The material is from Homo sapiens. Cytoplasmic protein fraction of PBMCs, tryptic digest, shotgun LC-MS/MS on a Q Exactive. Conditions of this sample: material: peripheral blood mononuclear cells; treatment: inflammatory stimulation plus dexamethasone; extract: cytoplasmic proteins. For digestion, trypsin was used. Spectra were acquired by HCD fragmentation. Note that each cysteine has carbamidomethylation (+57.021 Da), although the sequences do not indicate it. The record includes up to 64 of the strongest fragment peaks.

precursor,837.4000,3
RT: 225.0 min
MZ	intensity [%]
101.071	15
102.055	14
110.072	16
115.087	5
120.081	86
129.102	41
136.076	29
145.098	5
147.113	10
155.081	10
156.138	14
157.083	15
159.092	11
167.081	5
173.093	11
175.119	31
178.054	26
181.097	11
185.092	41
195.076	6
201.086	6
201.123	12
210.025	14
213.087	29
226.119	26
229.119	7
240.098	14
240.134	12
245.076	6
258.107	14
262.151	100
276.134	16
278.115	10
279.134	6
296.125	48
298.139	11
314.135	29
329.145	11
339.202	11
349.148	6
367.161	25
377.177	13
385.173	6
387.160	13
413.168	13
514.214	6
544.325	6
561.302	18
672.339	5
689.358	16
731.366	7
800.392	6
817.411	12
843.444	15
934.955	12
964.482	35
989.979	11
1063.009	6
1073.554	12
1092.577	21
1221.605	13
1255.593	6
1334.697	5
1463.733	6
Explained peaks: y2 (262.15), immonium F (120.08), b3-H2O (296.13), a2 (185.09), y8 (964.48), y1 (175.12), b3 (314.14), b2 (213.09), b4-H2O (367.16), y9 (1092.58), y5 (561.30), y6 (689.36), int QF (276.13), immonium Q (101.07), int EQ-H2O (240.10), int EQ (258.11), immonium E (102.06), y3 (377.18), y10 (1221.61), int ID-CO (201.12), y7 (817.41), int AEQ (329.15), y16-NH3++ (989.98), int TA (173.09), int TA-H2O (155.08), int ID (229.12), b5 (514.21), y17++ (1063.01), b2-H2O (195.08), y7-NH3 (800.39), int AE (201.09), b4 (385.17), y12 (1463.73), y11 (1334.70), y6-NH3 (672.34), int TA-CO (145.10)
Top candidate: DPTAEQFQEELEKFQQAIDSR picked at isotope +1 - 90%
Matched intensity: 66%
Backbone bonds with an ion: 15 of 20